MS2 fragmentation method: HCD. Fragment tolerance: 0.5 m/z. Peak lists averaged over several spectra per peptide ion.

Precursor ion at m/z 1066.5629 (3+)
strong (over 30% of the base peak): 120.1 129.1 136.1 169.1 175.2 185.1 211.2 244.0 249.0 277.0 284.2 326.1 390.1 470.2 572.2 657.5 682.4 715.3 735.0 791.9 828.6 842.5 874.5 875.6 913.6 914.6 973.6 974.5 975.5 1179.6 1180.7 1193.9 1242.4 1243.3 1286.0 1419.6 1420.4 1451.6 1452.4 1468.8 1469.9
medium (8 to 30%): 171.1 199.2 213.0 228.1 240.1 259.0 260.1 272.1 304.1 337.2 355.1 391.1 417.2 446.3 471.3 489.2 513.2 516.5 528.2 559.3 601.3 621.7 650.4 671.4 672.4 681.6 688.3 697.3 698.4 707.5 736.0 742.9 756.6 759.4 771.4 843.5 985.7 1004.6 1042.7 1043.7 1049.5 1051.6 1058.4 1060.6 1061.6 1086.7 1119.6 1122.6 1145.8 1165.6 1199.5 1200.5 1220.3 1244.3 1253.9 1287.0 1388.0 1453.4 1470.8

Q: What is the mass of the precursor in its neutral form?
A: 3196.667 Da = 3 × (m/z − 1.00728).

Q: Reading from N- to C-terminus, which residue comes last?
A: That is arginine (R).

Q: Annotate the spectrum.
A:
y1 +R: 175.2
y4 +SIA: 446.3
y5 +L: 559.3
y6 +L: 672.4
y7 +V: 771.4
y8 +A: 842.5
y9 +A: 913.6
y14: 1468.8
y14^2: 735.0
y23^2: 1193.9
y24^2 +P: 1242.4
y24^3: 828.6
y25^2 +S: 1286.0
b2 +AP: 169.1
b3 +A: 240.1
b4 +D: 355.1
b8: 715.3
b14^2: 657.5
b16^2 +VV: 756.6
b17^2 +A: 791.9
b29^2: 1420.4
y2-H2O: 228.1
y11-H2O: 1119.6
b8-H2O: 697.3
a6: 513.2
b4-H2O or y6^2: 337.2
precursor-H2O^3: 1060.6
F immonium: 120.1
y14 13C: 1469.9

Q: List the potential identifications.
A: APADGESSPPPHVAVVAFPFSSHAAVLLSIAR (almost certain)

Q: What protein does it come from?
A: Anthocyanidin 3-O-glucosyltransferase (BZ1, P16166), residues 2 to 33.

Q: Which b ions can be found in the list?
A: b2, b3, b4, b8, b14, b16, b17 and b29.

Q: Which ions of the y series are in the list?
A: y1, y4, y5, y6, y7, y8, y9, y14, y23, y24 and y25.

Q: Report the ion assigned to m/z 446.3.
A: Ion: y4. m/z: 446.3. Corresponds to the last 4 residues (SIAR), charge 1+.